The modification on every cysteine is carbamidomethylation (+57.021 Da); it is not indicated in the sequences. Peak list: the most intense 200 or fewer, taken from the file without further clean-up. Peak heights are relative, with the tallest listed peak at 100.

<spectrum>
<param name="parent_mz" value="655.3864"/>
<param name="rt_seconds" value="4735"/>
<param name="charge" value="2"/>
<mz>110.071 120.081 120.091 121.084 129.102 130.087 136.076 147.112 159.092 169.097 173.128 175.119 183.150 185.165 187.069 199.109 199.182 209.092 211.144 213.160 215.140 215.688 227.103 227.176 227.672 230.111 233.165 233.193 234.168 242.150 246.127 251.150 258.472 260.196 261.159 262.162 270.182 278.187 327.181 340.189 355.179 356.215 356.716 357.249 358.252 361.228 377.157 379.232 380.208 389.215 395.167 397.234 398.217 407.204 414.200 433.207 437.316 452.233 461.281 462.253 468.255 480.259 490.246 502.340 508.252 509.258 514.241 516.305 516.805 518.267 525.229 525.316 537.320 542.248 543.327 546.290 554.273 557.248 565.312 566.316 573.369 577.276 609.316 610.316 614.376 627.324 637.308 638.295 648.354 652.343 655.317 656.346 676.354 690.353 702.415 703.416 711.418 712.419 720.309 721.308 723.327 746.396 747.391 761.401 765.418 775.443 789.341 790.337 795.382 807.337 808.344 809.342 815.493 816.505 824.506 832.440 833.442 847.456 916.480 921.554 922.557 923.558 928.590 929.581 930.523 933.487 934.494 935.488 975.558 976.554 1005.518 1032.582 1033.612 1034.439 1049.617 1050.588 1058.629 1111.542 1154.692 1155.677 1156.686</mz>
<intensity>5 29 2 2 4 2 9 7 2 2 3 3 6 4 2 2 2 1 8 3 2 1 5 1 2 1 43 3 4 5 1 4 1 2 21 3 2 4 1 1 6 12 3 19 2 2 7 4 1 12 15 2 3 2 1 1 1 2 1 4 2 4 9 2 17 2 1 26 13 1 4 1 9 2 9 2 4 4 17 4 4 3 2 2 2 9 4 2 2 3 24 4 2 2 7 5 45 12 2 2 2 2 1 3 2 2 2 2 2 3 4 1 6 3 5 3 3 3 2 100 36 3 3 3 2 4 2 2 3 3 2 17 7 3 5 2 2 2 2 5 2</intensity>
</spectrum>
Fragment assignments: {"147.112": "y1 +K", "260.196": "y2 +I", "357.249": "y3 +P", "543.327": "y4 +W", "711.418": "y6 +PA", "356.215": "y6^2", "824.506": "y7 +L", "921.554": "y8 +P", "461.281": "y8^2", "1049.617": "y9 +Q", "525.316": "y9^2", "261.159": "b2 +FL", "389.215": "b3 +Q", "1050.588": "b9", "129.102": "y1-H2O", "130.087": "y1-NH3", "468.255": "b4-H2O", "1032.582": "b9-H2O", "233.165": "a2", "361.228": "a3", "169.097": "int. PA", "183.150": "int. PL-CO", "211.144": "int. PL", "242.150": "int. LQ", "379.232": "int. PLPA", "565.312": "int. PLPAW", "120.081": "immonium F", "159.092": "immonium W", "121.084": "immonium F M+1", "234.168": "a2 M+1", "262.162": "b2 M+1", "356.716": "y6^2 M+1", "358.252": "y3 M+1", "566.316": "int. PLPAW M+1", "712.419": "y6 M+1", "922.557": "y8 M+1", "923.558": "y8 M+2"}
Top hit: FLQPLPAWPIK 99%
Modifications: none
Molecular formula: C67H100N14O13
Precursor mass error: -0.9 ppm
Intensity explained: 54%
Bonds covered: 8 of 10
Source protein: Lysosomal Pro-X carboxypeptidase (PRCP, P42785)
Taxon: Homo sapiens
Measured neutral mass: 1308.758 Da
Termini: one end was not made by the enzyme
Stretches of unproven order: F1-L2, P6-A7

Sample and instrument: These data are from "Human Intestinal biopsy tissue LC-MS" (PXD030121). The sample analysed here came from Homo sapiens. Experimental condition: material: colon biopsy tissue; clinical group: severe ulcerative colitis; treatment: none (no infliximab history). Peptides were generated by digestion with trypsin. For these measurements the instrument was Orbitrap Exploris 480 and fragmentation was done by HCD.